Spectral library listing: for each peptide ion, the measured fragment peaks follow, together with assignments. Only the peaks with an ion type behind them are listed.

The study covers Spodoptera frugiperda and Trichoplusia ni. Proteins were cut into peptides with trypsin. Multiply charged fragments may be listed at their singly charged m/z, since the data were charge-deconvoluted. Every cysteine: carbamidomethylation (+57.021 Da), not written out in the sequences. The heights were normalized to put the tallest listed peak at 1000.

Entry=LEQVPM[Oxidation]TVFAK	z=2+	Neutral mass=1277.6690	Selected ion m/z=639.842
(120.08,82) [F immonium], (129.10,139) [y1-H2O], (130.09,67) [y1-NH3], (147.11,128) [y1], (197.13,52) [VP internal], (200.14,313) [y2-H2O], (201.12,36) [y2-NH3], (215.14,548) [a2], (218.15,86) [y2], (228.13,107) [QV internal],
(240.10,147) [EQ-H2O internal], (243.13,457) [b2], (245.10,146) [PM[Oxidation] internal], (258.11,164) [EQ internal], (328.13,104) [PM[Oxidation]T-H2O internal], (346.14,145) [PM[Oxidation]T internal], (365.22,207) [y3], (371.19,610) [b3], (445.21,145) [VPM[Oxidation]T internal], (464.29,69) [y4],
(470.26,39) [b4], (565.34,107) [y5], (592.28,56) [PM[Oxidation]TVF internal], (663.32,38) [PM[Oxidation]TVFA internal], (712.37,41) [y6], (745.42,861) [y7-CH4SO], (791.41,56) [y7-H2O], (809.42,1000) [y7], (844.49,117) [y8-CH4SO], (908.49,90) [y8],
(1018.54,54) [y9-H2O], (1019.53,40) [y9-NH3]
$$$$
Chance of being right: 0.99

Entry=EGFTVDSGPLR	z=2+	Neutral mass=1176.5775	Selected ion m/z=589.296
(112.09,11) [R-NH3 immonium], (120.08,935) [F immonium], (157.11,10) [y1-H2O], (158.09,17) [y1-NH3], (159.08,28) [a2], (169.06,130) [b2-H2O], (173.13,136) [TV-CO internal], (175.12,155) [y1], (177.10,34) [GF-CO internal], (183.11,28) [TV-H2O internal],
(183.15,14) [PL-CO internal], (187.07,212) [b2], (201.12,51) [TV internal], (205.10,21) [GF internal], (211.14,15) [PL internal], (221.13,123) [FT-CO internal], (231.11,108) [FT-H2O internal], (242.11,13) [SGP internal], (249.12,91) [FT internal], (306.14,46) [a3],
(316.13,82) [b3-H2O], (334.14,48) [b3], (368.23,73) [y3-NH3], (385.26,64) [y3], (417.18,241) [b4-H2O], (425.25,47) [y4-NH3], (435.19,22) [b4], (442.28,170) [y4], (511.30,13) [y5-H2O], (512.28,30) [y5-NH3],
(516.24,17) [b5-H2O], (529.31,857) [y5], (626.33,41) [y6-H2O], (627.31,56) [y6-NH3], (644.34,1000) [y6], (725.39,28) [y7-H2O], (743.40,424) [y7], (826.44,32) [y8-H2O], (844.45,465) [y8], (973.51,22) [y9-H2O],
(991.52,49) [y9], (1048.54,32) [y10]
$$$$
Chance of being right: 0.99